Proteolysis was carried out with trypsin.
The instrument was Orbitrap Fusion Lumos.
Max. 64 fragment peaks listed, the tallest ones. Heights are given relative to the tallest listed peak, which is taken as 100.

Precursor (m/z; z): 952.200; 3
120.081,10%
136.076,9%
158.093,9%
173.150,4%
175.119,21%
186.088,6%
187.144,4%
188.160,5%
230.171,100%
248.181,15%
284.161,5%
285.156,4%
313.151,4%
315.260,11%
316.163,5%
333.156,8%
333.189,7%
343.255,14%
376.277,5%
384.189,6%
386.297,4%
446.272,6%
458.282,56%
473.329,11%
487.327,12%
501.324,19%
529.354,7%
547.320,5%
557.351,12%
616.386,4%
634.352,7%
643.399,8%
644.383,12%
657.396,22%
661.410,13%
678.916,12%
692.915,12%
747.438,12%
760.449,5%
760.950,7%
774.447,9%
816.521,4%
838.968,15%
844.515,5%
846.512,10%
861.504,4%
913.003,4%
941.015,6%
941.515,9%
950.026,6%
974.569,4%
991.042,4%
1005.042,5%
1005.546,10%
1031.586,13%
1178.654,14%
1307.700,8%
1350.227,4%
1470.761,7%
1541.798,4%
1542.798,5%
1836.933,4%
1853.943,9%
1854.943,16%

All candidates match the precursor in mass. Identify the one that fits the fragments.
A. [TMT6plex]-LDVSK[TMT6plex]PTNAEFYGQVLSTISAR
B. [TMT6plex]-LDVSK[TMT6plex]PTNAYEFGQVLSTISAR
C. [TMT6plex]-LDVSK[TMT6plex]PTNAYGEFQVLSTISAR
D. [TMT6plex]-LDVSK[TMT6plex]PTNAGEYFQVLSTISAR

The answer is B. The matched b and y ions number 21 for A, 25 for B, 22 for C and 20 for D.

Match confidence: 99%
Annotation:
120.081 → F immonium
136.076 → Y immonium
158.093 → y1-NH3
175.119 → y1
186.088 → int(NA)
230.171 → whole tag
285.156 → int(GQV)
313.151 → int(PTN)
315.260 → a1
316.163 → y3-NH3
333.156 → int(FGQ)
333.189 → y3
343.255 → b1
384.189 → int(PTNA)
446.272 → y4
458.282 → b2
501.324 → b5++
529.354 → a3
547.320 → y5
557.351 → b3
616.386 → a4
634.352 → y6
643.399 → int(SK[TMT6plex]PT)
644.383 → b4
657.396 → b8++
692.915 → b9++
747.438 → y7
774.447 → b10++
838.968 → b11++
846.512 → y8
941.015 → b13++
941.515 → b13++ isotope
974.569 → y9
1005.042 → b14++
1005.546 → b14++ isotope
1031.586 → y10
1178.654 → y11
1307.700 → y12
1470.761 → y13
1541.798 → y14
1542.798 → y14 isotope
1853.943 → y17
1854.943 → y17 isotope